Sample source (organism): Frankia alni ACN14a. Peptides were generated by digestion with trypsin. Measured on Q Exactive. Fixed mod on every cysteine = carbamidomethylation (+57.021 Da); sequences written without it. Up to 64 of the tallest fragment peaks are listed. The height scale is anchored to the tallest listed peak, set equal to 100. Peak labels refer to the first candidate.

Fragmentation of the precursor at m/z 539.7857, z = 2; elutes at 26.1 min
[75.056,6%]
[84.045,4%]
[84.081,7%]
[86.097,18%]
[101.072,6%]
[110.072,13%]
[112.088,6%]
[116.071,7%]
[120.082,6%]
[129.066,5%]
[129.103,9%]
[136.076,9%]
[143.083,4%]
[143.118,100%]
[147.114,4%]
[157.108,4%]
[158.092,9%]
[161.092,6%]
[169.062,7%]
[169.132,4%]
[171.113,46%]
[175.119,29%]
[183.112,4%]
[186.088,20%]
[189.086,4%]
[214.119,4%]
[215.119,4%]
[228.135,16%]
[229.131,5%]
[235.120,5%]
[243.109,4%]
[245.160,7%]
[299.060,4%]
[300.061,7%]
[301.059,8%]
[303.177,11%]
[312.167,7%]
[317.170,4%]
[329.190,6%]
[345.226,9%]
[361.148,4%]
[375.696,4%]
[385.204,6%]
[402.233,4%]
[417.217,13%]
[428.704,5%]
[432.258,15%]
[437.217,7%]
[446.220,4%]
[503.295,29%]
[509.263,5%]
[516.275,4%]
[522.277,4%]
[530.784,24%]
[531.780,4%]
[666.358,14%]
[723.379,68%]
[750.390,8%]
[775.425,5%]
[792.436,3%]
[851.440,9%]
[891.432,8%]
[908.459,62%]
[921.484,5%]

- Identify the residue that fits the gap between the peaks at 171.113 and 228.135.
  Subtraction gives 57.022, which matches the residue mass of glycine (G) (57.021).

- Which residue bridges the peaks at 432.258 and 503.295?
  gap=71.037; residue=alanine (A); residue mass=71.037

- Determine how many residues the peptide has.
  A total of 11 residues.

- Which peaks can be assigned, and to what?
  175.12 y1 +R
345.23 y3 +GL
432.26 y4 +S
503.30 y5 +A
666.36 y6 +Y
723.38 y7 +G
851.44 y8 +Q
908.46 y9 +G
171.11 b2 +AV
228.14 b3 +G
157.11 y1-H2O
158.09 y1-NH3
417.22 y8-H2O++
891.43 y9-NH3
446.22 y9-NH3++
143.12 a2
530.78 parent-H2O++
186.09 internal-GQ
243.11 internal-GQG
84.05 imm(Q-NH3)
86.10 imm(L/I)
101.07 imm(Q)
112.09 imm(R-NH3)
136.08 imm(Y)

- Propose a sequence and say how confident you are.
  AVGQGYASGLR 0.99

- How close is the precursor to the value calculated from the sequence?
  We calculate m/z 539.7856, so the error is +0.1 ppm.

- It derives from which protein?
  Tellurium resistance protein (FRAAL5064, Q0RFN7), residues 175 to 185.